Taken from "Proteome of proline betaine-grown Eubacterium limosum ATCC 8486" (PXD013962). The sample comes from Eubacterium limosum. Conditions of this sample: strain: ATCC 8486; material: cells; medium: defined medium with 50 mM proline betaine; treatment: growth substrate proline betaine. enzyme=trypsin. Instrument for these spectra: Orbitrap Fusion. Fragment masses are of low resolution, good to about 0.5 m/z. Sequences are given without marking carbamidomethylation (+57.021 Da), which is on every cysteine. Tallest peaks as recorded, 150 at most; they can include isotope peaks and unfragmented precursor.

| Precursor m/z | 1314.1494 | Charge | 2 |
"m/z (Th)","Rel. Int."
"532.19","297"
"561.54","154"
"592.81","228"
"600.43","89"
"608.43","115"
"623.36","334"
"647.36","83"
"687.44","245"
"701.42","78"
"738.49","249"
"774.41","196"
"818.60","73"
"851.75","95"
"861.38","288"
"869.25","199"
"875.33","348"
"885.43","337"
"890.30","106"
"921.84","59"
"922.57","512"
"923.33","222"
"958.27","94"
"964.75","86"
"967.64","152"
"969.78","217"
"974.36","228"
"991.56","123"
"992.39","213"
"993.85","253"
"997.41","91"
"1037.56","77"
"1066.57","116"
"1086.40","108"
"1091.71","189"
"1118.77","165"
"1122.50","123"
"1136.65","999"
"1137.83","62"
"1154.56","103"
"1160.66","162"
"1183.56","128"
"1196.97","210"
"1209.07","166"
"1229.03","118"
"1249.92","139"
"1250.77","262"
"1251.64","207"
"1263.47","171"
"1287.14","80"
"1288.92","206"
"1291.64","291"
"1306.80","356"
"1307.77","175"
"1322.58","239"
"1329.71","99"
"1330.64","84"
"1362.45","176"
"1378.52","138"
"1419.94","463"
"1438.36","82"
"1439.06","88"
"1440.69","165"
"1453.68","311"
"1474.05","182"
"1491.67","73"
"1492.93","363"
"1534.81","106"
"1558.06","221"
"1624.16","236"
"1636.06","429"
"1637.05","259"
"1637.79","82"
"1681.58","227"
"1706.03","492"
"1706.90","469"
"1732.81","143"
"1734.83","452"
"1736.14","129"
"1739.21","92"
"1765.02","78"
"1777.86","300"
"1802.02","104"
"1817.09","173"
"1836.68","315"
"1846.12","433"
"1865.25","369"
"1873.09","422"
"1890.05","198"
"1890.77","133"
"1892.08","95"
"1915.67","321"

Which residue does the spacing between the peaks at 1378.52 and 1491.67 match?
The observed gap, 113.15, agrees with the residue mass of leucine or isoleucine (L/I), 113.08.

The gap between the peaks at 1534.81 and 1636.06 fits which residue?
Observed 101.25, residue mass 101.05, matched to threonine (T).

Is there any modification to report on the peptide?
No reportable modification.

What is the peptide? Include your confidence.
SMAEAAGFQVTDLGIDVAIDTFVEK
How sure: confident, 99%
Could also be: none

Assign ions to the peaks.
mz,ion
561.54,b6
600.43,b7-H2O
623.36,y5
701.42,y13-H2O²⁺
738.49,y6
818.60,y15²⁺
851.75,y7
875.33,b9-H2O
922.57,y8
992.39,b10
1136.65,y10
1137.83,y10 isotope
1249.92,y11
1306.80,y12
1307.77,y12 isotope
1378.52,b14
1419.94,y13
1491.67,b15
1534.81,y14
1636.06,y15
1637.05,y15 isotope
1706.03,b17
1706.90,b17 isotope
1734.83,y16
1890.05,b19

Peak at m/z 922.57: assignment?
For m/z 922.57, the assignment is y8: the last 8 residues (AIDTFVEK), charge 1+.